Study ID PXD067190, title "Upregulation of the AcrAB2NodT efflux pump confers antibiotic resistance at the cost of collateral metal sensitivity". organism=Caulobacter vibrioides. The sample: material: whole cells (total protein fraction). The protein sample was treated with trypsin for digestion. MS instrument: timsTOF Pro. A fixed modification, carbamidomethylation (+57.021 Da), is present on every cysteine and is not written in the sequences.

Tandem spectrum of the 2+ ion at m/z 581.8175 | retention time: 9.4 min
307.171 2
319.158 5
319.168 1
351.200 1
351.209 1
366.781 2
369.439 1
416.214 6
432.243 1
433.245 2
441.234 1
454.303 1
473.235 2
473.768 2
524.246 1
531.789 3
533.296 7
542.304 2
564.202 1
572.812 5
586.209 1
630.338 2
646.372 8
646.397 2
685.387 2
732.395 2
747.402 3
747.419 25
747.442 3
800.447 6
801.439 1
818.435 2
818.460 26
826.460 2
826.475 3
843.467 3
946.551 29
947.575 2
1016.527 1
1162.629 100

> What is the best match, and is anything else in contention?
TDKATLTIGDK
How sure: confident

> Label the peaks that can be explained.
1162.629 (precursor) | 946.551 (y9) | 818.460 (y8) | 747.419 (y7) | 646.372 (y6) | 533.296 (y5) | 416.214 (b4) | 800.447 (y8-18) | 319.158 (y3) | 572.812 (precursor-18^2+) | 630.338 (b6) | 826.460 (b8-18) | 1016.527 (b10) | 432.243 (y4) | 801.439 (y8-17)

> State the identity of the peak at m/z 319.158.
m/z: 319.158 | Ion: y3 | Description: the last 3 residues (GDK), charge 1+